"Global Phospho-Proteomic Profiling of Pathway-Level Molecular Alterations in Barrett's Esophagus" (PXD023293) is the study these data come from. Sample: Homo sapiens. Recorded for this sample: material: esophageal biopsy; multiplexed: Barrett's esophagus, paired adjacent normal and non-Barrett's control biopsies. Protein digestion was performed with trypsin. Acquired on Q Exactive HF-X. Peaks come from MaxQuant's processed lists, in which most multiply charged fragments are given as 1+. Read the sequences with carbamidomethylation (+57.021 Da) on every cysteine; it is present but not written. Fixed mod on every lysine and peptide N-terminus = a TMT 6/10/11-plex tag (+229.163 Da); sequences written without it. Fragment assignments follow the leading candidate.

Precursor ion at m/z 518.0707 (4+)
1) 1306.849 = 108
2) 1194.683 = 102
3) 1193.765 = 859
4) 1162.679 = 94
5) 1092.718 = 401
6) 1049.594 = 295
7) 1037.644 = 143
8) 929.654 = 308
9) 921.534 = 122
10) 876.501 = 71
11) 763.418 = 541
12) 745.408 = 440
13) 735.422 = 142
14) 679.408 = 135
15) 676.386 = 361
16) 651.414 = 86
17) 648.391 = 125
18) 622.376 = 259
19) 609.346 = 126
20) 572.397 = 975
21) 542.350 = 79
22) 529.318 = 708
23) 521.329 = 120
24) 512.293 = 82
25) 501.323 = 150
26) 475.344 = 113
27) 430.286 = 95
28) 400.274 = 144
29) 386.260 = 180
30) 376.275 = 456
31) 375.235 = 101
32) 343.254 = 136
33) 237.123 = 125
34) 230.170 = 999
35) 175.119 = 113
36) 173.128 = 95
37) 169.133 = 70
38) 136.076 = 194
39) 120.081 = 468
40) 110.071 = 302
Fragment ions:
immonium F	120.08
immonium Y	136.08
whole tag	230.17
b1	343.25
y1	376.28
b2	400.27
y2	475.34
a3	501.32
int. YK	521.33
b3	529.32
y3	572.40
int. TYK	622.38
a4	648.39
b4	676.39
a5	735.42
b5-H2O	745.41
b5	763.42
b6	876.50
y4	929.65
y5	1092.72
y6	1193.77
y7	1306.85
Best candidate: LGEFSITYKPVK
Confidence in the match: 0.99
Chemical formula: C90[13C]12H164N17[15N]3O24
Explained intensity: 78%
Backbone bonds with an ion: 11 of 11
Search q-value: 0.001
Taxon: Homo sapiens
Precursor neutral mass: 2068.254 Da
Specificity: one end was not made by the enzyme
Stretches of unproven order: none